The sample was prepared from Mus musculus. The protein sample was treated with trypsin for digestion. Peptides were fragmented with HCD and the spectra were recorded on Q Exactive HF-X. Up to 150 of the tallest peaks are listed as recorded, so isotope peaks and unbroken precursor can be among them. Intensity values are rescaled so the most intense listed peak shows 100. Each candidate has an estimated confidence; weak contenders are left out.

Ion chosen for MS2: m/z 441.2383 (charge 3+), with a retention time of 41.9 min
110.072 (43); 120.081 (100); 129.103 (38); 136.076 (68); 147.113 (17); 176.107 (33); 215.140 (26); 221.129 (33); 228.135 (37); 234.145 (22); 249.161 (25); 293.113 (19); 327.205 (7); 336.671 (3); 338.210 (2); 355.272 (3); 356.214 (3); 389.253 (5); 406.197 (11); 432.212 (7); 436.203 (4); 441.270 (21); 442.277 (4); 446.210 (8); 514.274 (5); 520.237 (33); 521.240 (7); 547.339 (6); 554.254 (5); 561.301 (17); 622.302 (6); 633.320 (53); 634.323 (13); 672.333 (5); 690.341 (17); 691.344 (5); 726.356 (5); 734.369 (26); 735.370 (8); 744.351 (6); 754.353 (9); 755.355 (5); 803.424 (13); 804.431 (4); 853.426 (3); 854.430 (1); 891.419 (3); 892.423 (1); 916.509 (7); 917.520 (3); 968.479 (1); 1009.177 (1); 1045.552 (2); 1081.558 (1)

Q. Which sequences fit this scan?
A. LYELLEGDNKK
Conf.: 99%

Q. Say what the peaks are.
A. y1-H2O = 129.103, imm Y = 136.076, y1 = 147.113, a2 = 249.161, y6-H2O++ = 336.671, y3 = 389.253, b3 = 406.197, y9-H2O++ = 514.274, y5 = 561.301, y6-H2O = 672.333, y6 = 690.341, y6 iso1 = 691.344, y7 = 803.424, y7 iso1 = 804.431, y8 = 916.509, y8 iso1 = 917.520, y9 = 1045.552
Probable co-eluting peptide: VYRYDGVHFSVSDSK, charge 4, m/z 440.47; its peaks: y2 = 234.145, y4 = 436.203, y6 = 622.302, b6 = 754.353, b7 = 853.426